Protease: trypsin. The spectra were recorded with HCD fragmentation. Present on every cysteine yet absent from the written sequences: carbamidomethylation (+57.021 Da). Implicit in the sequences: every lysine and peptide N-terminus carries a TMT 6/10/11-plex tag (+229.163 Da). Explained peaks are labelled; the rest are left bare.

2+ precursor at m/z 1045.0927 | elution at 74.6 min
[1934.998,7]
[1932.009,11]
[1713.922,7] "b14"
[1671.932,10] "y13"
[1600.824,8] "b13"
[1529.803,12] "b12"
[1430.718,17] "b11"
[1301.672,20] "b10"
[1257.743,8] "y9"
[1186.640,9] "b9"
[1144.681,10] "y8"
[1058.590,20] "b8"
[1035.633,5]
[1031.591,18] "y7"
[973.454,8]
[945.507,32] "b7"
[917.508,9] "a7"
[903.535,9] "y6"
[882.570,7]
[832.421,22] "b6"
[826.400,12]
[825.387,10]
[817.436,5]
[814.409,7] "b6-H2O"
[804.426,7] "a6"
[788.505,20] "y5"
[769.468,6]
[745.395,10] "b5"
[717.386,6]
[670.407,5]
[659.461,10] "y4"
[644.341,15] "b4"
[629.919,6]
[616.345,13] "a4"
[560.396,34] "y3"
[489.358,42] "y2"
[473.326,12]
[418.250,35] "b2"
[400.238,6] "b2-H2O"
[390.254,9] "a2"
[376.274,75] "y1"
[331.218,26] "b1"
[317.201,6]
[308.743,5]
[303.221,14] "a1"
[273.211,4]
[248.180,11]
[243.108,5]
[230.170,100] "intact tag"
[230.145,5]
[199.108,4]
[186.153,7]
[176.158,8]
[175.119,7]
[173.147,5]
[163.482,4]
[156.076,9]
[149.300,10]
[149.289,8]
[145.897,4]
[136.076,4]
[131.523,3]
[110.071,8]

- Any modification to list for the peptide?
  None.

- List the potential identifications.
  TSPETSLIQDEVALK
Certainty: 0.99

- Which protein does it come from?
  Microtubule-associated protein 2 (Map2, P20357, Mus musculus), residues 1160 to 1174.

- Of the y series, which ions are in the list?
  y1, y2, y3, y4, y5, y6, y7, y8, y9 and y13.

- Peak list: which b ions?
  b1, b2, b4, b5, b6, b7, b8, b9, b10, b11, b12, b13 and b14.